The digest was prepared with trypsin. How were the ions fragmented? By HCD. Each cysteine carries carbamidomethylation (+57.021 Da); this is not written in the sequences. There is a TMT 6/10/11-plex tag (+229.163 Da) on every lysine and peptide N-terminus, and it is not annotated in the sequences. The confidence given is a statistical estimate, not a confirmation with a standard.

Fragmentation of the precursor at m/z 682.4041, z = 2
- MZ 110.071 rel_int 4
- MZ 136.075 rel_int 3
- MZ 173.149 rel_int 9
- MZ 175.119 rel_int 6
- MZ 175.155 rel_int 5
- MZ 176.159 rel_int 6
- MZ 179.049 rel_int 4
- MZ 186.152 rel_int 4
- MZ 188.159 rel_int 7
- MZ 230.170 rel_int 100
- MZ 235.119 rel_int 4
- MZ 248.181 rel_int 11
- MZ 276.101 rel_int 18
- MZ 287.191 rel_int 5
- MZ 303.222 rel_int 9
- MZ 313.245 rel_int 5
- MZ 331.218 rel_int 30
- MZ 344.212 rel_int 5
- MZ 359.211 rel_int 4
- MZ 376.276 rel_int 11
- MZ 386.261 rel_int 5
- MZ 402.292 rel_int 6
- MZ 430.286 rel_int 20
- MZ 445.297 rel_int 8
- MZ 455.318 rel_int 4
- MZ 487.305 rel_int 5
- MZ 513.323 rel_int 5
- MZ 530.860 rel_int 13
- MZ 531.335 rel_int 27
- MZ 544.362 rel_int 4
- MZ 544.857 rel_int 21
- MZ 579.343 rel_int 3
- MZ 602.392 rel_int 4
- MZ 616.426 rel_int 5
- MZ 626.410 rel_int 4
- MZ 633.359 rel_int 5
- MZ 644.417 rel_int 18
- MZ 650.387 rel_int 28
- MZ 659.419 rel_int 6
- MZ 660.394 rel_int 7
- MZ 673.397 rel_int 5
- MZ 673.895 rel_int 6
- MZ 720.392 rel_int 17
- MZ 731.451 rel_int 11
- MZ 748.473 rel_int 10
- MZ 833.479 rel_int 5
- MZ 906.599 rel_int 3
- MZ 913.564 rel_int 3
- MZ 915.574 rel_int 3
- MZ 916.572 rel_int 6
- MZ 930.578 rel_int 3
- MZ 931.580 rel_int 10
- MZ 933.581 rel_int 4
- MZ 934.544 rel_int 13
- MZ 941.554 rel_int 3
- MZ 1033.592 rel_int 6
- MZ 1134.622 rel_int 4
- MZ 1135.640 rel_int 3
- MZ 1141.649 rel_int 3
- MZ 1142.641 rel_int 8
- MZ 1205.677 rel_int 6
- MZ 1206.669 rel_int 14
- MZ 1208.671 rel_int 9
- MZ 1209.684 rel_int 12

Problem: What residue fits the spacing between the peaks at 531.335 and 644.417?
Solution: Difference 113.082, in line with leucine or isoleucine (L/I) (residue mass 113.084).

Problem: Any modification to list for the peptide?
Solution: Modifications to report: none.

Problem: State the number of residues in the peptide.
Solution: It has 8 residues.

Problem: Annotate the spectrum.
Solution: 179.049 = y1 +C, 276.101 = y2 +P, 633.359 = y3 +K, 720.392 = y4 +S, 833.479 = y5 +I, 1033.592 = y7 +VT, 331.218 = b1 +T, 430.286 = b2 +V, 531.335 = b3 +T, 644.417 = b4 +I, 731.451 = b5 +S, 544.857 = b6++ +K, 513.323 = b3-H2O, 626.410 = b4-H2O, 303.222 = a1, 402.292 = a2, 616.426 = a4, 673.397 = precursor-H2O++, 673.895 = precursor-NH3++, 230.170 = whole tag

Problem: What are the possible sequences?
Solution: TVTISKPC
Estimated confidence: 0.99